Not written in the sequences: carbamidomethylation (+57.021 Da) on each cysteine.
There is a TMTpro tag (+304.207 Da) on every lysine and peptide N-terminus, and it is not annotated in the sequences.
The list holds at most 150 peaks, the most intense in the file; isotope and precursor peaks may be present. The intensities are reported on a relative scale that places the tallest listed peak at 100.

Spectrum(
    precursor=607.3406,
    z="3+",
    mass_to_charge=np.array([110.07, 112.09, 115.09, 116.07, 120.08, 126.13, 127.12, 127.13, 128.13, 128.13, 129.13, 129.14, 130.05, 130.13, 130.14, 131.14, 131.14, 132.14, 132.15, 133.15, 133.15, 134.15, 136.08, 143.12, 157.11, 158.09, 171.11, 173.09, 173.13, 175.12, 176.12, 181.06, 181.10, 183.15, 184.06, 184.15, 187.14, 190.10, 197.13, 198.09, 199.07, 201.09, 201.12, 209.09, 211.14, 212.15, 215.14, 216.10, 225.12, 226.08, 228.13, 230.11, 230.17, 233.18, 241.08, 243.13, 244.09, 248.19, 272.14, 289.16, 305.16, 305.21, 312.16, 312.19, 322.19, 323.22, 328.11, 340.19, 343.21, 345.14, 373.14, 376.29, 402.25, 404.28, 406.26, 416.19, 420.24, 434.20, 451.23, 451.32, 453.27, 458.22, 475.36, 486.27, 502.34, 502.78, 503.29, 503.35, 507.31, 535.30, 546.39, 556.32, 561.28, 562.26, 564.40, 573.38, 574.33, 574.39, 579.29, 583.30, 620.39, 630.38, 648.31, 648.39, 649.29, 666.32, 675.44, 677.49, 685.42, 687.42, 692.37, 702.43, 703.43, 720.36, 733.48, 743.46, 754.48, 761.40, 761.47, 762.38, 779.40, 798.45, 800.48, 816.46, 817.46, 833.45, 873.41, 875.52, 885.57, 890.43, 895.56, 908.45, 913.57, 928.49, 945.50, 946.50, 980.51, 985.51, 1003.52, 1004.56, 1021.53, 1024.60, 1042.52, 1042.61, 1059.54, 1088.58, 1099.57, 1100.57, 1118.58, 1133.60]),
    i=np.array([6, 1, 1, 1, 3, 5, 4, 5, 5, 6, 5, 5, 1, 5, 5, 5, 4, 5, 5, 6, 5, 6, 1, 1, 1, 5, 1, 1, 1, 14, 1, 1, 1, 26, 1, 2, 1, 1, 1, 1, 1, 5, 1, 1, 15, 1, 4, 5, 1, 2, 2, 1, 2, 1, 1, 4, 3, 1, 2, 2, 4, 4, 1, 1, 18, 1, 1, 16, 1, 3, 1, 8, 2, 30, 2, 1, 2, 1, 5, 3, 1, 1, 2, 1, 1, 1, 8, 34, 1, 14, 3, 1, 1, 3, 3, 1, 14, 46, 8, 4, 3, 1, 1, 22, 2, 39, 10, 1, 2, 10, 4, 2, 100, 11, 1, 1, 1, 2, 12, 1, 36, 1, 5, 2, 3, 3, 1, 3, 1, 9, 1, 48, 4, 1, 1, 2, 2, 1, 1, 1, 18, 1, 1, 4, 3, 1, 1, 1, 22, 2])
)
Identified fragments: 175.12 -> y1; 289.16 -> y2; 402.25 -> y3; 503.29 -> y4; 574.33 -> y5; 687.42 -> y6; 816.46 -> y7; 945.50 -> y8; 1059.54 -> y9; 406.26 -> b1; 535.30 -> b2; 648.39 -> b3; 761.47 -> b4; 875.52 -> b5; 1004.56 -> b6; 1133.60 -> b7; 157.11 -> y1-H2O; 158.09 -> y1-NH3; 272.14 -> y2-NH3; 486.27 -> y4-NH3; 556.32 -> y5-H2O; 798.45 -> y7-H2O; 1042.52 -> y9-NH3; 630.38 -> b3-H2O; 743.46 -> b4-H2O; 507.31 -> a2; 620.39 -> a3; 733.48 -> a4; 112.09 -> imm R-NH3; 305.21 -> cleaved tag; 126.13 -> reporter; 127.12 -> reporter; 127.13 -> reporter; 128.13 -> reporter; 128.13 -> reporter; 129.13 -> reporter; 129.14 -> reporter; 130.13 -> reporter; 130.14 -> reporter; 131.14 -> reporter; 131.14 -> reporter; 132.14 -> reporter; 132.15 -> reporter; 133.15 -> reporter; 133.15 -> reporter; 134.15 -> reporter; 176.12 -> y1 isotope
Call: TELLNEELATLNR
Estimated probability: 99%
Alternative assignments: none found
Calculated mass: 1819.0012 Da
Matched intensity: 25%
Bonds covered: 12 of 12
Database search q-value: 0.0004
Residues whose order the peaks leave open: none

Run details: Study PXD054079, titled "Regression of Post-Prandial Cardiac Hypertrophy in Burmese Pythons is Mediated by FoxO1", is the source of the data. This sample is of Python bivittatus origin. Conditions of this sample: material: heart ventricle tissue; mixed: pooled feeding timepoints (TMT multiplex). The proteins had been digested by trypsin. Analysis was carried out on Q Exactive HF-X. Fragments with a clear isotope pattern were recalculated as singly charged ions.